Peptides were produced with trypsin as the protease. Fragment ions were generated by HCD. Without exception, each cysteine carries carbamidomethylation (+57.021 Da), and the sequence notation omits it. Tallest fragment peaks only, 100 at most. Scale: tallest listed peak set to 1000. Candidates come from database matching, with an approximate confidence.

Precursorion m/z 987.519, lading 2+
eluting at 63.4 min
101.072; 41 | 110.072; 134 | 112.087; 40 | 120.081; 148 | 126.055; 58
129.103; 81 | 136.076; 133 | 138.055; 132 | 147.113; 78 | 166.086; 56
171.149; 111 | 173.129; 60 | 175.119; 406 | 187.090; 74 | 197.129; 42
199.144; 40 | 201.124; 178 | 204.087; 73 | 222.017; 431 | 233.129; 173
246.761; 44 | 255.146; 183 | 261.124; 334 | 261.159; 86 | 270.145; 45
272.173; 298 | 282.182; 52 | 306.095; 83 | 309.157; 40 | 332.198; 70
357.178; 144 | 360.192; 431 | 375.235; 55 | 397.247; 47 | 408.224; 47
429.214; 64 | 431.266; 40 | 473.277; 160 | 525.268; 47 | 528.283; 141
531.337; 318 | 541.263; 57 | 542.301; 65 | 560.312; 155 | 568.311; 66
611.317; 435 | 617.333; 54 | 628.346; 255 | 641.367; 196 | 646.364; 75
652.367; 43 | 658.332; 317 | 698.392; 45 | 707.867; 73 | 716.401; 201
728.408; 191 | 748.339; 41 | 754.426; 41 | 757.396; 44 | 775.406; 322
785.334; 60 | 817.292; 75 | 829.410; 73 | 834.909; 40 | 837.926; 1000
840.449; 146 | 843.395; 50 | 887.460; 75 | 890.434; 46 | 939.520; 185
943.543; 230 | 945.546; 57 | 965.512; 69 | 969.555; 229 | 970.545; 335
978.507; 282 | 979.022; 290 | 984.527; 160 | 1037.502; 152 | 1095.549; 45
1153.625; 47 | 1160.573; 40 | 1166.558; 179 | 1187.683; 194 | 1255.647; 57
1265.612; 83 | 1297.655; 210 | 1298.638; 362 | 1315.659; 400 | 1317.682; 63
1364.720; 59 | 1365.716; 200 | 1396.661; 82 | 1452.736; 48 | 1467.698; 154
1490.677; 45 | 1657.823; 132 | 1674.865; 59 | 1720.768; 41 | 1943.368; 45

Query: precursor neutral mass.
Neutral mass: 1973.023 Da; formula: (m/z − 1.00728) × 2.

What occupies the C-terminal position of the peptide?
Arginine (R).

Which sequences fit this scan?
#1 LSVPYVPQVTDEDRLSR | confident, 99%

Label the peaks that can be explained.
101.072: imm Q; 112.087: imm R-NH3; 136.076: imm Y; 173.129: a2+; 175.119: y1+; 197.129: internal VP; 201.124: b2+; 233.129: internal PY-CO; 261.124: internal PY; 282.182: b3-H2O+; 360.192: internal VPY; 375.235: y3+; 397.247: b4+; 531.337: y4+; 541.263: internal PQVTD; 542.301: b5-H2O+; 560.312: b5+; 628.346: y5-H2O+; 641.367: b6-H2O+; 646.364: y5+; 658.332: y11++; 707.867: y12++; 757.396: y6-H2O+; 775.406: y6+; 829.410: y14-NH3++; 837.926: y14++; 887.460: y15++; 890.434: y7+; 978.507: precursor-H2O++; 1297.655: y11-H2O+; 1298.638: y11-NH3+; 1315.659: y11+; 1657.823: y14-NH3+; 1674.865: y14+

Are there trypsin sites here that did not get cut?
1, C-terminal to R14.

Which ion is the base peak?
Identity of m/z 837.926: y14++ - the last 14 residues (PYVPQVTDEDRLSR), charge 2+.

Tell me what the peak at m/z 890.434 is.
Peak at m/z 890.434, assigned y7+: the last 7 residues (DEDRLSR), charge 1+.